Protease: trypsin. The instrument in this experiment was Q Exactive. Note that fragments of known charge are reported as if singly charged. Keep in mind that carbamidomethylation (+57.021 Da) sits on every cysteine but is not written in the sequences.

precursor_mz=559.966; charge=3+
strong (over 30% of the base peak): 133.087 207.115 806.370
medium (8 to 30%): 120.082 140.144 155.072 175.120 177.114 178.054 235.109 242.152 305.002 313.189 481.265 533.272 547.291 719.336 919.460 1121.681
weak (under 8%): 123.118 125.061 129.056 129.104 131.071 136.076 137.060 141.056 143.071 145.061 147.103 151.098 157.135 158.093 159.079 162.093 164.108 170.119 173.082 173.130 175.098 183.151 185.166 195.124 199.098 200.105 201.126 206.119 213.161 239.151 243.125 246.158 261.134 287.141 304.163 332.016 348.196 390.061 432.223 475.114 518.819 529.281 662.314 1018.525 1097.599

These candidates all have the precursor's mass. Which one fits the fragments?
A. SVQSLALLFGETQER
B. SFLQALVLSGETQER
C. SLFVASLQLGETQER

SFLQALVLSGETQER, choice B. Matches (b and y ions) = 6 for A, 12 for B and 8 for C.

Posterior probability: 0.99
Assignments:
- 120.082: immonium F
- 158.093: y(1)-NH3
- 175.120: y(1)
- 207.115: a(2)
- 235.109: b(2)
- 304.163: y(2)
- 313.189: internal LQA
- 348.196: b(3)
- 432.223: y(3)
- 529.281: b(5)-H2O
- 533.272: y(4)
- 547.291: b(5)
- 662.314: y(5)
- 719.336: y(6)
- 806.370: y(7)
- 919.460: y(8)
- 1018.525: y(9)